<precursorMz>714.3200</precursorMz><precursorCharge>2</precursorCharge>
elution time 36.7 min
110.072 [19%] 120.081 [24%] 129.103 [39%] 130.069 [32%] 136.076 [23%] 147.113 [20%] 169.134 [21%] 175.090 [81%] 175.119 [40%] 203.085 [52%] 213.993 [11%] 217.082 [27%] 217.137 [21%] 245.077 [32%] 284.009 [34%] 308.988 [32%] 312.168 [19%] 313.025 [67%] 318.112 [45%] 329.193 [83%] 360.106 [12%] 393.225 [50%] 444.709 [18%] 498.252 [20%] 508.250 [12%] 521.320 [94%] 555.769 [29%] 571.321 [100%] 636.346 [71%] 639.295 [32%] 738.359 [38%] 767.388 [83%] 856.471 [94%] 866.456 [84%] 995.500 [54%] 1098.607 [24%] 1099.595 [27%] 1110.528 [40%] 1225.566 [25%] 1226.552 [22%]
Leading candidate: MADN[Deamidated]EVMDAFRK
P(correct): 0.99
Precursor error: +2.4 ppm | Matched intensity: 49% | Cleavages seen: 8 of 11 | Protein: Transcriptional adapter 3 (TADA3, O75528) | Protein positions: 386-397 | Measured neutral mass: 1426.625 Da | Stretches of unproven order: M1-A2, A9-R11
Peak labels:
120.081	Imm-F
129.103	y1-H2O
147.113	y1
175.090	a2
203.085	b2
217.082	int. N[Deamidated]E-CO
245.077	int. N[Deamidated]E
318.112	b3
360.106	int. DN[Deamidated]E
498.252	y8²⁺
521.320	y4
555.769	y9²⁺
636.346	y5
767.388	y6
866.456	y7
995.500	y8
1110.528	y9

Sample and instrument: Material from Homo sapiens was analysed. Proteins were subjected to digestion with trypsin. Fragmentation used: HCD.